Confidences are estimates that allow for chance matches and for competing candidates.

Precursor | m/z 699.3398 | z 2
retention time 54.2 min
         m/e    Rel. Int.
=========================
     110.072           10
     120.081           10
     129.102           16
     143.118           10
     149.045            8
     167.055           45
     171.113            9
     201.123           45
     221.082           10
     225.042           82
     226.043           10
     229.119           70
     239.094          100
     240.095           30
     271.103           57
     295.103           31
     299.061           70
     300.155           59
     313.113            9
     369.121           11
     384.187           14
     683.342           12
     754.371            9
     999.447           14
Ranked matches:
  VEAVNMAEGIIHD (0.99)
Modified residues: none
Theoretical neutral mass: 1396.6657 Da
Bonds covered: 6 of 12
Protein's organism: Homo sapiens
Residues whose order the peaks leave open: V1-E2, N5-M6, A7-I10, H12-D13
Annotation:
229.119	b2
300.155	b3
271.103	y2
201.123	a2
999.447	y9
384.187	y3
110.072	imm. H
754.371	y7

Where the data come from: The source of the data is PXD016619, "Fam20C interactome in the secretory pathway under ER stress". Organism of origin: Homo sapiens. Conditions of this sample: strain: HepG2; material: cells; genotype: FLAG-tagged Fam20C overexpression; extract: anti-FLAG immunoprecipitation, in-gel digest. Protein cleavage by trypsin. Spectra were recorded on Q Exactive using HCD fragmentation.